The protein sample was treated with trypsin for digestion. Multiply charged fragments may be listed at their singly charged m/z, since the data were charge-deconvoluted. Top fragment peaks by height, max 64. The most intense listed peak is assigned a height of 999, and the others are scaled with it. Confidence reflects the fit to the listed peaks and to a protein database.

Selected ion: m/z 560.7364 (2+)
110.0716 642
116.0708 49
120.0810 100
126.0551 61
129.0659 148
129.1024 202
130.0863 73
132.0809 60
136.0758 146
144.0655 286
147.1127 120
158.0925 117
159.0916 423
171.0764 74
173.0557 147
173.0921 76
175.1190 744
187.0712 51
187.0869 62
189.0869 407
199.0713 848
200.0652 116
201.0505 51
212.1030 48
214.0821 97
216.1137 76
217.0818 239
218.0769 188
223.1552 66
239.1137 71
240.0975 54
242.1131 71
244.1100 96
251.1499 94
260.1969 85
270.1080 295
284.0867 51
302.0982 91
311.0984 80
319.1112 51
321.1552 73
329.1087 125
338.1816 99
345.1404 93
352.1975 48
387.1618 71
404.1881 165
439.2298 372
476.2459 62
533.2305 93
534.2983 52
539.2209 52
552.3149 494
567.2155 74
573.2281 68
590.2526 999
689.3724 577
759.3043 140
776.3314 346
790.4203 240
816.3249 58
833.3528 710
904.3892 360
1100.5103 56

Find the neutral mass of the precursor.
Evaluating 2 × (m/z − 1.00728) gives 1119.458 Da.

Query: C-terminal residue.
R = arginine.

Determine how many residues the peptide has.
Residue count: 10.

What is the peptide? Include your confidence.
DTAGWGENDR (prob. 99%)

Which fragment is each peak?
y1 175.1190
y3 404.1881
y4 533.2305
y5 590.2526
y6 776.3314
y7 833.3528
y8 904.3892
b2 217.0818
b4 345.1404
y1-NH3 158.0925
y3-NH3 387.1618
y5-NH3 573.2281
y6-NH3 759.3043
y7-NH3 816.3249
b2-H2O 199.0713
b3-H2O 270.1080
a2 189.0869
int AG 129.0659
int TA 173.0921
int GE 187.0712
int GW-CO 216.1137
int GW 244.1100
Imm-W 159.0916

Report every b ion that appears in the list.
b2 and b4.